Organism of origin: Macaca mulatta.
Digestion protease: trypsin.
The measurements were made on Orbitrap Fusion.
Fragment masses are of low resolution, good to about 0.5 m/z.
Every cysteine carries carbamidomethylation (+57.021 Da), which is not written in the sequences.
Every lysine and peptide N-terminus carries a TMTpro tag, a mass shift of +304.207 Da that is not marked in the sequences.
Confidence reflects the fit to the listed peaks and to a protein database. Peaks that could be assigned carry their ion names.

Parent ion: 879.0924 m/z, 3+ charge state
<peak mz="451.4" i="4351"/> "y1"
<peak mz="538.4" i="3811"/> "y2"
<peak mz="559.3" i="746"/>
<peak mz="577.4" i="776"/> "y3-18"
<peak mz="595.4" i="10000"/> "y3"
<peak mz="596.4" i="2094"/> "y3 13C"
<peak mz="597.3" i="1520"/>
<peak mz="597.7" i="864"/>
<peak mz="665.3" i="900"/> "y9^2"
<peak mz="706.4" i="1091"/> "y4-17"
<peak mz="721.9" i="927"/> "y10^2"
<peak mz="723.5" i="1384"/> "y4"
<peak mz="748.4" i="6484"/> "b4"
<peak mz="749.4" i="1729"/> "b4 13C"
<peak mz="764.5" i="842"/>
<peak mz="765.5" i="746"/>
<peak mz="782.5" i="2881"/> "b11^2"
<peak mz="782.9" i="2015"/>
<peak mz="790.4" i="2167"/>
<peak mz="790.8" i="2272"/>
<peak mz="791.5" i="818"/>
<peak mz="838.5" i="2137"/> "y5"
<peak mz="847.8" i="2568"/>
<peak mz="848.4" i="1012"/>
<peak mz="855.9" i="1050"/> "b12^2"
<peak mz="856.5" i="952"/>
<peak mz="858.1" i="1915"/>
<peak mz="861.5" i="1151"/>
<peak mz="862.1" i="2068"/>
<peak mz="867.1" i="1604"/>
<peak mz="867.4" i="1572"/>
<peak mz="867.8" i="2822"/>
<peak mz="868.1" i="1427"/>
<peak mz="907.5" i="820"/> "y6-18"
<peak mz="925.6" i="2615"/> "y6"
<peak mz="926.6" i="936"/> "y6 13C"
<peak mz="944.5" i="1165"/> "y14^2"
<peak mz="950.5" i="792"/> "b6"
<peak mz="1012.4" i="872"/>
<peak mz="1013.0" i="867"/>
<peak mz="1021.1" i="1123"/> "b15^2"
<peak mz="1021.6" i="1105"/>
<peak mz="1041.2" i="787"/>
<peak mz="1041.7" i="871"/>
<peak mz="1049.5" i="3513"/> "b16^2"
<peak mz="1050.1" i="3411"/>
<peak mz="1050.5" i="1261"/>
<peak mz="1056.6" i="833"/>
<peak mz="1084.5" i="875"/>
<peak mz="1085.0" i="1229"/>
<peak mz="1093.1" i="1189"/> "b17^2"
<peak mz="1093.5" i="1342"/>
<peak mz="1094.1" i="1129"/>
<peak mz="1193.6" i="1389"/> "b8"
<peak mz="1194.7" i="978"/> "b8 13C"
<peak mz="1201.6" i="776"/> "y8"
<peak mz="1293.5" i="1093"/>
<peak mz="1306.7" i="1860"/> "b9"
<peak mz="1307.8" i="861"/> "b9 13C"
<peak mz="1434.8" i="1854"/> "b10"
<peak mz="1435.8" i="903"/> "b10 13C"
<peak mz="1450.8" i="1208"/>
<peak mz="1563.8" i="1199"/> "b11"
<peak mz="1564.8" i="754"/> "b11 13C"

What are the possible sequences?
DQTVSDNELQEM[Oxidation]SDQGSK 0.99

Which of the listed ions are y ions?
y1, y2, y3, y4, y5, y6, y8, y9, y10 and y14.

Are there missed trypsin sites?
No missed cleavages.

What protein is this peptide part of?
Clusterin (CLU, A0A5F7ZJ02), residues 63 to 80.